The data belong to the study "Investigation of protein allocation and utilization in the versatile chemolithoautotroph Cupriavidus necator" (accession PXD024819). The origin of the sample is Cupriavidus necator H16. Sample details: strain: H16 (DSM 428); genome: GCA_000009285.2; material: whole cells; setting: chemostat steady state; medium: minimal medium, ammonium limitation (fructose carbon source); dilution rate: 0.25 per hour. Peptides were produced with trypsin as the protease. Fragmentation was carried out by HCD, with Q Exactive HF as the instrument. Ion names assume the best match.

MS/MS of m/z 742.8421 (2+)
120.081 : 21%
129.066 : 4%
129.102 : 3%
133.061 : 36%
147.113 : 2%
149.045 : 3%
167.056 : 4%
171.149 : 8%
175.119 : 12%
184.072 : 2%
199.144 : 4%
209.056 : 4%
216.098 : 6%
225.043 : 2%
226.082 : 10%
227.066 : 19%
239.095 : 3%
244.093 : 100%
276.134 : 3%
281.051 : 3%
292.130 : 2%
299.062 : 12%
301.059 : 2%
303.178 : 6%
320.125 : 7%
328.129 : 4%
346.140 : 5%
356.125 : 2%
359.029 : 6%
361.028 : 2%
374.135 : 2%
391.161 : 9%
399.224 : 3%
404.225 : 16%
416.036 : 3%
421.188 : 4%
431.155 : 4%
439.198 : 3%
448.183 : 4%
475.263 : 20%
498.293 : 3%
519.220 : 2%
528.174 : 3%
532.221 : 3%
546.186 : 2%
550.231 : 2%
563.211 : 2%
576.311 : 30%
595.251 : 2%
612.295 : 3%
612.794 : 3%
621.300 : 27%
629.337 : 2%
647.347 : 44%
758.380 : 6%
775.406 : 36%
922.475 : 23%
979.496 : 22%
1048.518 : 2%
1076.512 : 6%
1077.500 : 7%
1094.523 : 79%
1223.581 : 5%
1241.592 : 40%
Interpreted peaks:
120.081  immonium F
175.119  y1
216.098  a2
226.082  b2-18
227.066  b2-17
244.093  b2
276.134  internal QF
303.178  y2
320.125  internal FN[Deamidated]G
374.135  b3-17
391.161  b3
404.225  y3
448.183  internal QFN[Deamidated]G
475.263  y4
546.186  b5-17
563.211  b5
576.311  y5
612.295  y11-18^2+
612.794  y11-18^2+ M+1
621.300  y11^2+
629.337  y6-18
647.347  y6
758.380  y7-17
775.406  y7
922.475  y8
979.496  y9
1076.512  y10-18
1077.500  y10-17
1094.523  y10
1223.581  y11-18
1241.592  y11
Plausible peptides:
- DQFN[Deamidated]GFQATATQR (very high, 99%)
Modifications: deamidation on N4; Elemental formula: C63H93N19O23; Mass error: +0.3 ppm; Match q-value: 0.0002; Taxon: Cupriavidus necator